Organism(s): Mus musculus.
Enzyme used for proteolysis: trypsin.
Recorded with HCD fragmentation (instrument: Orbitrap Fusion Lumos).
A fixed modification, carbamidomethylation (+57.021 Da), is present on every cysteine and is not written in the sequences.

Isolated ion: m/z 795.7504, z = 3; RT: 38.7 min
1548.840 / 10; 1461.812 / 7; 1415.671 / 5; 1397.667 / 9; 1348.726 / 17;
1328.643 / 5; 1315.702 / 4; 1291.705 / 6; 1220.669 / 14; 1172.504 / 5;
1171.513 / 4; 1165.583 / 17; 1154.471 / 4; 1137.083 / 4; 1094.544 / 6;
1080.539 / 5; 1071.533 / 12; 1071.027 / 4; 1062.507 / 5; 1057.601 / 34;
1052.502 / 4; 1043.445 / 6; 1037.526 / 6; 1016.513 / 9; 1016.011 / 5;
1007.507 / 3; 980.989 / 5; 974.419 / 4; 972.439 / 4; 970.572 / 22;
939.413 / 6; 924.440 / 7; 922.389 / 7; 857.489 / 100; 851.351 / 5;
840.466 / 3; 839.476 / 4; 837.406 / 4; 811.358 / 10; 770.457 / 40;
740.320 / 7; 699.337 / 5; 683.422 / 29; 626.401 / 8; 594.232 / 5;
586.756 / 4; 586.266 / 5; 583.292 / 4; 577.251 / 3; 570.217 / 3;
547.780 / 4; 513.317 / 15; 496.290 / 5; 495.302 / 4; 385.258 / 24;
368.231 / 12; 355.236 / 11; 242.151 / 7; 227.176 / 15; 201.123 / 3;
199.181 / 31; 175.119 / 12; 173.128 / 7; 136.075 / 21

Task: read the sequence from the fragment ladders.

From precursor m/z 795.7504 and charge 3+, the neutral mass comes to 2384.229 Da.

Reading from the C-terminal end, the y series starts at water plus a proton (19.018):
y1 175.119: +156.101 = R
y3 385.258: +210.139 = a gap that could be L/I + P
y4 513.317: +128.059 = Q
y5 626.401: +113.084 = L/I
y6 683.422: +57.021 = G
y7 770.457: +87.035 = S
y8 857.489: +87.032 = S
y9 970.572: +113.083 = L/I
y10 1057.601: +87.029 = S
y11 1220.669: +163.068 = Y
y12 1291.705: +71.036 = A
y13 1348.726: +57.021 = G
y14 1461.812: +113.086 = L/I
y15 1548.840: +87.028 = S
Whole peptide (MH+) minus the last y ion: 836.40 = residues not identified by this step

From a start of one proton (1.007), the b ions read from the N-terminal end:
b2 227.176: +226.169 = a mass that would fit L/I + L/I
b3 355.236: +128.060 = Q
b? 837.406: +482.170 = residues not identified by this step
b? 924.440: +87.034 = S
b? 1037.526: +113.086 = L/I
b? 1094.544: +57.018 = G
b? 1165.583: +71.039 = A
b? 1328.643: +163.060 = Y
b? 1415.671: +87.028 = S

Reading, N- to C-terminus: {226.169}Q{482.170}SLGAYSLSSGLQ{210.139}R (unresolved stretches are given as masses). Each L may be isoleucine.

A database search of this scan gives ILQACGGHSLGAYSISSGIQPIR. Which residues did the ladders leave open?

226.169: IL, 226.168 by calculation
482.170: AC(cam)GGH, 482.170 by calculation
210.139: PI, 210.137 by calculation
Peptide mass: 2384.227 Da (calculated).

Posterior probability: 0.99
Annotation:
- immonium Y, 136.075
- internal-SL-CO, 173.128
- y1, 175.119
- a2, 199.181
- internal-SL, 201.123
- b2, 227.176
- internal-LQ, 242.151
- b3, 355.236
- y3-NH3, 368.231
- y3, 385.258
- y4-H2O, 495.302
- y4-NH3, 496.290
- y4, 513.317
- b11++, 547.780
- b12++, 583.292
- y5, 626.401
- y6, 683.422
- b14-H2O++, 699.337
- y7, 770.457
- b8, 837.406
- y8-H2O, 839.476
- y8-NH3, 840.466
- y8, 857.489
- b9, 924.440
- y9, 970.572
- y20-NH3++, 1007.507
- y20++, 1016.011
- y20++ isotope, 1016.513
- b10, 1037.526
- y10, 1057.601
- y21-H2O++, 1071.027
- y21-NH3++, 1071.533
- b11, 1094.544
- b12, 1165.583
- y11, 1220.669
- y12, 1291.705
- b13, 1328.643
- y13, 1348.726
- b14-H2O, 1397.667
- b14, 1415.671
- y14, 1461.812
- y15, 1548.840